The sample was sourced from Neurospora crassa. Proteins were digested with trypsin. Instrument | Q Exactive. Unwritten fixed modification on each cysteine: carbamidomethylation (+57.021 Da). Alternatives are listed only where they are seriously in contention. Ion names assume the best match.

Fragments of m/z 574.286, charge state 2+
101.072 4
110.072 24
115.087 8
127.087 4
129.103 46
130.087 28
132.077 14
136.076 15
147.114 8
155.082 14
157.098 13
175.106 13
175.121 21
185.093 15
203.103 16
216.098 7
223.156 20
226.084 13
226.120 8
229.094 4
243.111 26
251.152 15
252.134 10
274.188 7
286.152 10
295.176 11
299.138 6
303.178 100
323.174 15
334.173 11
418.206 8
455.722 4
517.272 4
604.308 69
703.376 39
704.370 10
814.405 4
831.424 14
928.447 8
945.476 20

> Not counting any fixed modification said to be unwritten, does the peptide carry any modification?
Modifications to report: none.

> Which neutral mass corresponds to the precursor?
1146.557 Da, from (m/z − 1.00728) × 2.

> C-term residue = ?
R, that is, arginine.

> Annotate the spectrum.
175.121: y1, 303.178: y2, 418.206: y3, 517.272: y4, 604.308: y5, 703.376: y6, 831.424: y7, 945.476: y8, 203.103: b2, 286.152: y2-NH3, 814.405: y7-NH3, 928.447: y8-NH3, 185.093: b2-H2O, 299.138: b3-H2O, 175.106: a2, 216.098: int TN, 243.111: int NQ, 101.072: immonium Q

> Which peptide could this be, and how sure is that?
- TTNQVSVDQR (confidence 99%)